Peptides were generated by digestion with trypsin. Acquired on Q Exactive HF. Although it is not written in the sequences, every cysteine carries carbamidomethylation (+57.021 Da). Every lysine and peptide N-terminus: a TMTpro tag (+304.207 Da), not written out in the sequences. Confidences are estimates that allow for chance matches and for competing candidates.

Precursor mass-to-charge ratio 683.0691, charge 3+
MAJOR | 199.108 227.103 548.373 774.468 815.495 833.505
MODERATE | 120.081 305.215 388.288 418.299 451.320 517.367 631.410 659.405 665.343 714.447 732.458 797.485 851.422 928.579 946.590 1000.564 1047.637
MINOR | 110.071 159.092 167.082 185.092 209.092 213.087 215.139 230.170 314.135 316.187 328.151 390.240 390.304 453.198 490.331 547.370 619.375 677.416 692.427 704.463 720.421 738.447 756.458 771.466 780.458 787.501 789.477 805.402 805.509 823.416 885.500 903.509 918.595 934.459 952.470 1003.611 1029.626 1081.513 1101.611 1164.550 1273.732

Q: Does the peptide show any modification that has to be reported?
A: Nope.

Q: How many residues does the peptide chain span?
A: Length: 13 residues.

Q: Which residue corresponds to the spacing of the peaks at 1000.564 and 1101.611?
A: The distance between the peaks is 101.047, which fits the residue mass of threonine (T), 101.048.

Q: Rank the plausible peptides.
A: LVNTTITPEPEPK
Match confidence: secure, 99%

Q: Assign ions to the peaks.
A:
m/z 451.320: y1
m/z 548.373: y2
m/z 677.416: y3
m/z 774.468: y4
m/z 903.509: y5
m/z 1000.564: y6
m/z 1101.611: y7
m/z 418.299: b1
m/z 517.367: b2
m/z 631.410: b3
m/z 732.458: b4
m/z 833.505: b5
m/z 946.590: b6
m/z 1047.637: b7
m/z 1273.732: b9
m/z 659.405: y3-H2O
m/z 756.458: y4-H2O
m/z 885.500: y5-H2O
m/z 714.447: b4-H2O
m/z 815.495: b5-H2O
m/z 928.579: b6-H2O
m/z 1029.626: b7-H2O
m/z 390.304: a1
m/z 704.463: a4
m/z 805.509: a5
m/z 918.595: a6
m/z 199.108: int TP
m/z 209.092: int PE-H2O
m/z 215.139: int TI
m/z 227.103: int PE
m/z 316.187: int TTI
m/z 328.151: int TPE
m/z 453.198: int PEPE
m/z 305.215: tag ion

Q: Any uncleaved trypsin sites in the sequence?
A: Missed cleavages: none.

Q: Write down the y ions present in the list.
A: y1, y2, y3, y4, y5, y6 and y7.